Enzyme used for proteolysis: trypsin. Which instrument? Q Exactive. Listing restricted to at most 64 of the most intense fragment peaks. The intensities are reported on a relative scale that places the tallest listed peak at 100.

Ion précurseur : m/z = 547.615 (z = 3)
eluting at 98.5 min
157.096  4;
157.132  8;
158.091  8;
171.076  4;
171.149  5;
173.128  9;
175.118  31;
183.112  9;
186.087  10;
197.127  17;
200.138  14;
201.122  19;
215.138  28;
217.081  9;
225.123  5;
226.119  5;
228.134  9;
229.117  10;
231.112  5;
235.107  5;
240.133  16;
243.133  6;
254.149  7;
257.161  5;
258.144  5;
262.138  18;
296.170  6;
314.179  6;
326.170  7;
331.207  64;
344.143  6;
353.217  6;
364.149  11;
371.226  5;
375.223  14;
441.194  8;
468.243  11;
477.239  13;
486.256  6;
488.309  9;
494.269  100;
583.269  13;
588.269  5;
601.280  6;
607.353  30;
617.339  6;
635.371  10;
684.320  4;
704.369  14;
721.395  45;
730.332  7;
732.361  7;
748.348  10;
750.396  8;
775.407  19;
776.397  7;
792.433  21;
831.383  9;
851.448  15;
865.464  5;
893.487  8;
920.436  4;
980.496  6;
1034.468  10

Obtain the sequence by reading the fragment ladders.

With a charge of 3+, the precursor at m/z 547.615 amounts to 1639.823 Da as a neutral molecule.

y series, reading in from the C-terminus, initial value water plus a proton (19.018):
y1 175.118: +156.100 = R
y 331.207: +156.089 = a gap, perhaps R, or G + V
y 494.269: +163.062 = Y
y 607.353: +113.084 = L/I
y 721.395: +114.042 = N
y 792.433: +71.038 = A
y 893.487: +101.054 = T
Going from the last y ion to the whole peptide (MH+): 747.34 = a stretch of undetermined residues

From a start of one proton (1.007), the b ions read from the N-terminal end:
b2 258.144: +257.137 = a gap, perhaps E + K, or R + T
b3 371.226: +113.082 = L/I
b4 486.256: +115.030 = D
b5 601.280: +115.024 = D
b6 748.348: +147.068 = F
b8 920.436: +172.088 = a gap, perhaps A + T
b9 1034.468: +114.032 = N

Combined: <gap 257.137>LDDFTANLY<gap 156.089>R. These steps give only the mass of each gap. Leu and Ile weigh the same, so both are written L.

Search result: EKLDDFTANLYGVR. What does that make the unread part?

257.137 Da is EK, whose residues add up to 257.138.
156.089 Da is GV, whose residues add up to 156.090.
The whole peptide comes to 1639.821 Da, against 1639.823 measured.

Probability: 99%
Annotated peaks:
- y1, 175.118
- y3, 331.207
- y4, 494.269
- y5, 607.353
- y6, 721.395
- y7, 792.433
- y8, 893.487
- b2, 258.144
- b3, 371.226
- b4, 486.256
- b5, 601.280
- b6, 748.348
- b8, 920.436
- b9, 1034.468
- b12++, 684.320
- y1-NH3, 158.091
- y2-NH3, 257.161
- y3-NH3, 314.179
- y4-NH3, 477.239
- y6-NH3, 704.369
- y7-NH3, 775.407
- b2-H2O, 240.133
- b3-H2O, 353.217
- b4-H2O, 468.243
- b5-H2O, 583.269
- b6-H2O, 730.332
- b7-H2O, 831.383
- int GV, 157.096
- int AN, 186.087
- int NL-CO, 200.138
- int LD-CO, 201.122
- int NL, 228.134
- int LD, 229.117
- int LDD, 344.143
- int DFT, 364.149